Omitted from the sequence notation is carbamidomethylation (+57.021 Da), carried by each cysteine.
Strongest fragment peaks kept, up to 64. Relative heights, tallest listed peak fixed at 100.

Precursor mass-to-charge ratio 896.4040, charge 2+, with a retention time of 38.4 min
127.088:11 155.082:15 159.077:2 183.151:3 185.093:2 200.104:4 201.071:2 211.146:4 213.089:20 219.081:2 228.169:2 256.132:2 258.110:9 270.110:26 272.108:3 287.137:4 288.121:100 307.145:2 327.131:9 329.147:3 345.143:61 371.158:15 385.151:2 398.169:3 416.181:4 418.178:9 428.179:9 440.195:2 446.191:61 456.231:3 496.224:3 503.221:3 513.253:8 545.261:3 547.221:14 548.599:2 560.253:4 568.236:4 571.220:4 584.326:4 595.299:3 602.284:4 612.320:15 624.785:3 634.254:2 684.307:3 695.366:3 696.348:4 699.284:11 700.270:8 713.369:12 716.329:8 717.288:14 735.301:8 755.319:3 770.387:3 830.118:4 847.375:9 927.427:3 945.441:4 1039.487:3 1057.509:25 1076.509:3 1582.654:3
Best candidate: MSAQESTPIMNGVTGPDG (99%)
Elemental formula: C72H118N20O29S2
Monoisotopic mass: 1790.7815 Da
Backbone bonds with an ion: 12 of 17
Protein match: BAR/IMD domain-containing adapter protein 2 (BAIAP2, Q9UQB8)
Neutral mass: 1790.793 Da
Marked peaks: 127.088 [internal GP-CO], 155.082 [internal GP], 159.077 [internal SA], 183.151 [internal PI-CO], 185.093 [internal PD-CO], 200.104 [internal AQ], 201.071 [b2-H2O], 211.146 [internal PI], 213.089 [internal PD], 219.081 [b2], 256.132 [internal TGP], 258.110 [internal QE], 270.110 [y3-H2O], 272.108 [b3-H2O], 287.137 [internal SAQ], 288.121 [y3], 327.131 [y4-H2O], 329.147 [internal AQE], 345.143 [y4], 371.158 [internal TGPD], 416.181 [internal SAQE], 418.178 [b4], 428.179 [y5-H2O], 446.191 [y5], 456.231 [internal PIMN], 513.253 [internal PIMNG], 545.261 [y6], 547.221 [b5], 602.284 [y7], 612.320 [internal PIMNGV], 634.254 [b6], 716.329 [y8], 717.288 [b7-H2O], 735.301 [b7], 847.375 [y9], 927.427 [b9-H2O], 945.441 [b9], 1039.487 [y11-H2O], 1057.509 [y11]

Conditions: The sample under study is from Homo sapiens. For these spectra the fragmentation method was HCD.